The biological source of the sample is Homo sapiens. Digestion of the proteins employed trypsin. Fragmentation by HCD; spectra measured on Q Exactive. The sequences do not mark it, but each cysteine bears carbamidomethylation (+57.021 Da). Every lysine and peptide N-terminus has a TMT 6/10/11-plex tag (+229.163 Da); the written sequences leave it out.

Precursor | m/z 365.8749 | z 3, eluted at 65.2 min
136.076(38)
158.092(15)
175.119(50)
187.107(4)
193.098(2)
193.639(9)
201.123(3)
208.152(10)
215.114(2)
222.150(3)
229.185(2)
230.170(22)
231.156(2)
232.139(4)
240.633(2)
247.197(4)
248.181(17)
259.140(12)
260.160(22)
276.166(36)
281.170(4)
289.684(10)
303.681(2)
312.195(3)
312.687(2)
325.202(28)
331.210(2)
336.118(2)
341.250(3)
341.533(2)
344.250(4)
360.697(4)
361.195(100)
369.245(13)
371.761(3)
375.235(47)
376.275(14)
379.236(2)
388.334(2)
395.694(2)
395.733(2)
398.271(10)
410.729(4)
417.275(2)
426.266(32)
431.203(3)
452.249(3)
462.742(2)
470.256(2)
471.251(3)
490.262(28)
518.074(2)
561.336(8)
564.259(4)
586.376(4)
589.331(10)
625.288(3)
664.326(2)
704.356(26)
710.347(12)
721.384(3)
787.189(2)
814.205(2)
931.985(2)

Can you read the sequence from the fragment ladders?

Given a precursor m/z of 365.8749 and a charge of 3+, the neutral mass equals 1094.603 Da.

y ladder from the C-terminus, baseline water + proton = 19.018:
y1 175.119: +156.101 = R
y2 276.166: +101.047 = T
y3 375.235: +99.069 = V
y4 490.262: +115.027 = D
y6 710.347: +220.085 = perhaps G + Y (order unknown)
Subtracting the last y ion from MH+: 385.26 = R with the terminal +229.16

That gives R[220.085]DVTR; these steps do not settle the rest.

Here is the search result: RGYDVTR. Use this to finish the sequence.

The gap of 220.085 is GY, calculated 220.085.
Its calculated mass is 1094.604 Da, and the precursor gives 1094.603.

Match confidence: 0.99
Matched peaks:
175.119 y(1)
276.166 y(2)
375.235 y(3)
490.262 y(4)
710.347 y(6)
193.639 b(1) 2+
222.150 b(2) 2+
303.681 b(3) 2+
721.384 b(4)
361.195 b(4) 2+
410.729 b(5) 2+
158.092 y(1)-NH3
259.140 y(2)-NH3
426.266 b(2)-NH3
589.331 b(3)-NH3
704.356 b(4)-NH3
452.249 b(6)-H2O 2+
201.123 internal VT
336.118 internal GYD
136.076 Imm-Y
230.170 cleaved tag